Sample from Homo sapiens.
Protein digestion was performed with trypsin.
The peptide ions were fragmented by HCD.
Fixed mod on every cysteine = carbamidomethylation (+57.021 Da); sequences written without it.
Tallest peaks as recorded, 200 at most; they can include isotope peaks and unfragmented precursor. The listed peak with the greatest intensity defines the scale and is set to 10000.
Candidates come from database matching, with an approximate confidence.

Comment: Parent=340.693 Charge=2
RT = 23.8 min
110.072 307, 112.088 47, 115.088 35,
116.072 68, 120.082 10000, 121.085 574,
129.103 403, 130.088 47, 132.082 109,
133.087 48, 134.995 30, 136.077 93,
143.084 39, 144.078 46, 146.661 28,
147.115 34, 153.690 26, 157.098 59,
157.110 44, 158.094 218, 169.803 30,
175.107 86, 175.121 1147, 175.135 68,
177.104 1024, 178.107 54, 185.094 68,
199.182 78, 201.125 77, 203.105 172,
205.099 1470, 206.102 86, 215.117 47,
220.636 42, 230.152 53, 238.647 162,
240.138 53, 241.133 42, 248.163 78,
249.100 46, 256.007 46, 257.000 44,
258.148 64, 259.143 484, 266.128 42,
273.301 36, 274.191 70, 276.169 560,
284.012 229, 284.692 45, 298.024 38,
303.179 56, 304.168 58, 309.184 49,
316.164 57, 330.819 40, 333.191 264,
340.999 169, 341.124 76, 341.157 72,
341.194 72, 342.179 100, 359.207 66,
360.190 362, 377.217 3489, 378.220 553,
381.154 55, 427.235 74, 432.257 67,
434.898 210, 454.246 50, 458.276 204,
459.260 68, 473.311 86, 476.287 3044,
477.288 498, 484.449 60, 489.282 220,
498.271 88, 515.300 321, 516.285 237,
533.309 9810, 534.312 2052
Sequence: FGVTTR (prob. 99%)
PTMs: none
Chemical formula: C30H49N9O9
Backbone bonds with an ion: 5 of 5
From protein: Rabankyrin-5 (ANKFY1, Q9P2R3)
Residues: 1117-1122
Taxon: Homo sapiens
Order taken from the database: none
Assigned peaks: 112.088 -> imm R-NH3; 120.082 -> imm F; 121.085 -> imm F iso1; 129.103 -> internal-GV-CO; 157.098 -> internal-GV; 157.110 -> y1-H2O; 158.094 -> y1-NH3; 175.121 -> y1; 177.104 -> a2; 178.107 -> a2 iso1; 185.094 -> internal-TT-H2O; 201.125 -> internal-VT; 203.105 -> internal-TT; 205.099 -> b2; 206.102 -> b2 iso1; 238.647 -> y4++; 240.138 -> internal-GVT-H2O; 258.148 -> internal-GVT; 259.143 -> y2-NH3; 276.169 -> y2; 304.168 -> b3; 359.207 -> y3-H2O; 360.190 -> y3-NH3; 377.217 -> y3; 378.220 -> y3 iso1; 458.276 -> y4-H2O; 459.260 -> y4-NH3; 476.287 -> y4; 477.288 -> y4 iso1; 515.300 -> y5-H2O; 516.285 -> y5-NH3; 533.309 -> y5; 534.312 -> y5 iso1